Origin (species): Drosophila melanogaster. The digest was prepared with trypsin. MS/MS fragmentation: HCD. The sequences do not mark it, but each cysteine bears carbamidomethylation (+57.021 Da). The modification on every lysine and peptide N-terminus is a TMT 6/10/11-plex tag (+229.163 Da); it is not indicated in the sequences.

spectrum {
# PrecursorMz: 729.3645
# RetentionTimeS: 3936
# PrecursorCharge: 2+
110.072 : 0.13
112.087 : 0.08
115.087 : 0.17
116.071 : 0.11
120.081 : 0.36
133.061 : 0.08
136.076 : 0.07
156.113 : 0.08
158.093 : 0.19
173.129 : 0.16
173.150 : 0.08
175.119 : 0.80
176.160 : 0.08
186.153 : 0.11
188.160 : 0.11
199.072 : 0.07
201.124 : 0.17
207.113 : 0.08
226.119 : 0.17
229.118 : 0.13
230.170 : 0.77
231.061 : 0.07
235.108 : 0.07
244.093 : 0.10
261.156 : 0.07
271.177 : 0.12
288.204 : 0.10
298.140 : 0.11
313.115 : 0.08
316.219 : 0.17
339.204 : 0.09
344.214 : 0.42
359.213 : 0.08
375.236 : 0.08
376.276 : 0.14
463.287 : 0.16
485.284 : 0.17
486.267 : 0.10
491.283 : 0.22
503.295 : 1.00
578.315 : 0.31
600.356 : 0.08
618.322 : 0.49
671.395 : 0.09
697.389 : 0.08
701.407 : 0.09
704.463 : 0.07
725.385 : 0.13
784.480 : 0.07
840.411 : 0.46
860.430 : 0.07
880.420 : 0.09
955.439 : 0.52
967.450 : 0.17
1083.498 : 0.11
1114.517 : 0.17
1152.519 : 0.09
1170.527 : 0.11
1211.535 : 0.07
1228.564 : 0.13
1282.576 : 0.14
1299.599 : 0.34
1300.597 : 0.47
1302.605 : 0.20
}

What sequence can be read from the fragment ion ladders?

From precursor m/z 729.3645 and charge 2+, the neutral mass comes to 1456.714 Da.

y series read C-terminus first; origin at water plus a proton (19.018):
y1 175.119: +156.101 = R
y2 288.204: +113.085 = L/I
y3 375.236: +87.032 = S
y4 503.295: +128.059 = Q
y5 618.322: +115.027 = D
y7 880.420: +262.098 = possibly D + F, or M + M
y8 967.450: +87.030 = S
y9 1114.517: +147.067 = F
Gap between the last y ion and the whole peptide (MH+): 343.20 = N with the terminal +229.16

Beginning at a proton (1.007), read the b ions from the N-terminus:
b1 344.214: +343.207 = N with the terminal +229.16
b2 491.283: +147.069 = F
b3 578.315: +87.032 = S
b4 725.385: +147.070 = F
b5 840.411: +115.026 = D
b6 955.439: +115.028 = D
b7 1083.498: +128.059 = Q
b8 1170.527: +87.029 = S
Last b ion to MH+ minus water: 269.18 = possibly L/I + R

The peptide comes out as NFSFDDQSIR, calculated mass 1456.715 Da. Caveat: nothing in these steps tells L from I.

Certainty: 0.99
Fragment matches:
- immonium R-17, 112.087
- immonium F, 120.081
- y1-17, 158.093
- int. SI-28, 173.129
- y1, 175.119
- int. SI, 201.124
- int. FS-28, 207.113
- intact tag, 230.170
- int. DD, 231.061
- int. FS, 235.108
- int. DQ, 244.093
- y2-17, 271.177
- y2, 288.204
- a1, 316.219
- b1, 344.214
- y3, 375.236
- a2, 463.287
- y4-18, 485.284
- y4-17, 486.267
- b2, 491.283
- y4, 503.295
- b3, 578.315
- y5, 618.322
- a4, 697.389
- b4, 725.385
- b5, 840.411
- y7, 880.420
- b6, 955.439
- y8, 967.450
- b7, 1083.498
- y9, 1114.517
- b8-18, 1152.519
- b8, 1170.527